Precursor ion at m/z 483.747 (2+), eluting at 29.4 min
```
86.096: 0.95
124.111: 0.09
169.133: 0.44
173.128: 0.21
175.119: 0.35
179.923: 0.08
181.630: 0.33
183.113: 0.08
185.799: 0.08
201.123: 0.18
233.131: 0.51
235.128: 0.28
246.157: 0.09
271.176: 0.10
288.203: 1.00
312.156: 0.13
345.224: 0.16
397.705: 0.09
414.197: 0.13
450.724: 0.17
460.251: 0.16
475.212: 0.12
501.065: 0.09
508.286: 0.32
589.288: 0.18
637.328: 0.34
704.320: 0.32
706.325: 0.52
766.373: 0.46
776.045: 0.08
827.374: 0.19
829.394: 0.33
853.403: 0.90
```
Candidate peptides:
* LSEEYVAR (99%)
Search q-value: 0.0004; Observed mass: 965.479 Da; Termini: one end was not made by the enzyme; Residues the ladder does not order: none
Peak labels:
* 86.10 = immonium L/I
* 853.40 = y7
* 766.37 = y6
* 175.12 = y1
* 637.33 = y5
* 508.29 = y4
* 173.13 = a2
* 201.12 = b2
* 345.22 = y3
* 312.16 = b3-H2O
* 246.16 = y2
* 183.11 = b2-H2O

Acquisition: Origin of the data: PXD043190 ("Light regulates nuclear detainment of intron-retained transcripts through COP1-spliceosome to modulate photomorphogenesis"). The sample comes from Arabidopsis thaliana. Sample conditions: genotype: DCS2 overexpression (YFP tag); treatment: immunoprecipitation bait DCS2 (YFP tag). Digestion of the proteins employed trypsin. Data were collected with HCD fragmentation on Orbitrap Fusion.